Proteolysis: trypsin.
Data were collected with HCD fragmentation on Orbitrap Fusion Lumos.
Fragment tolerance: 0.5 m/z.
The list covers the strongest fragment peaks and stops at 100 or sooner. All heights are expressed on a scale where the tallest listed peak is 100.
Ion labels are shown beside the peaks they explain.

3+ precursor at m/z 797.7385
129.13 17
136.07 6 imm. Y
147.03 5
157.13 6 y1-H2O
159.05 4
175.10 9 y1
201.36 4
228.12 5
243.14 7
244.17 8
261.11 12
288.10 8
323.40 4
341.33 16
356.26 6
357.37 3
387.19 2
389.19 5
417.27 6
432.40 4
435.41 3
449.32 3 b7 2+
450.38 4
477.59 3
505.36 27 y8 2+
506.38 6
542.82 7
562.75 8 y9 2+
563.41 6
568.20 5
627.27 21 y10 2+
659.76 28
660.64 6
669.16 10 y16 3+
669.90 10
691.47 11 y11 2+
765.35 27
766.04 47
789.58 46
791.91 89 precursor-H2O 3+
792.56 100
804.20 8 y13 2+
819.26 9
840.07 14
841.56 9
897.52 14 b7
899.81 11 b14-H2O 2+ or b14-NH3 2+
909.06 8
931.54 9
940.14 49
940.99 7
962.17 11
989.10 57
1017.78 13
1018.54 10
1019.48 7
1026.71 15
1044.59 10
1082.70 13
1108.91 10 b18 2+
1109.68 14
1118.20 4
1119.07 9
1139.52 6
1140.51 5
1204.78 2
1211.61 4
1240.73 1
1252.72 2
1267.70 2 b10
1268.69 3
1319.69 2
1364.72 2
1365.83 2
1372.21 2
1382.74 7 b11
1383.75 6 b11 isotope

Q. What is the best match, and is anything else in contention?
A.
* EQERLQLLQEDYNRTATQR | confident